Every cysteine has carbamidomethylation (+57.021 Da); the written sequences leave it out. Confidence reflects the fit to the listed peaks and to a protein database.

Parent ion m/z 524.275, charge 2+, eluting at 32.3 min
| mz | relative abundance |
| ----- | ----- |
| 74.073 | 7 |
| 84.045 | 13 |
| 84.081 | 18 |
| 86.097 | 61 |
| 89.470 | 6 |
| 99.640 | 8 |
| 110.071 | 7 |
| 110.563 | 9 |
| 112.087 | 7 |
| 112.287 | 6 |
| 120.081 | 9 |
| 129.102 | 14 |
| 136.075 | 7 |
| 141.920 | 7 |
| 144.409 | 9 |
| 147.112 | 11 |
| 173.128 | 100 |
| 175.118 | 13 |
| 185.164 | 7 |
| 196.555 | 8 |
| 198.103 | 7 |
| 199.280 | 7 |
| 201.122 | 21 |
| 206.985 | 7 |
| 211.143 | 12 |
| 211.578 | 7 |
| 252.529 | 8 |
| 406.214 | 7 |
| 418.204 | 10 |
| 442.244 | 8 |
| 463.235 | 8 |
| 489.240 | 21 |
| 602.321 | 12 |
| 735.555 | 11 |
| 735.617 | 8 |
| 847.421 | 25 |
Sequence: SLSGTLAQDR
Est. probability: 99%
PTMs: none
Monoisotopic mass: 1046.5356 Da
Intensity explained: 56%
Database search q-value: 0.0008
Protein's organism: Sparus aurata
Order not shown by the fragments: S1-L2, S3-T5, Q8-D9
Fragment assignments: 175.118: y1, 418.204: y3, 489.240: y4, 602.321: y5, 847.421: y8, 201.122: b2, 173.128: a2, 84.045: immonium Q-NH3, 86.097: immonium L/I, 112.087: immonium R-NH3

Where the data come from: Sample: Sparus aurata. Proteins were subjected to digestion with trypsin. Acquired on Q Exactive.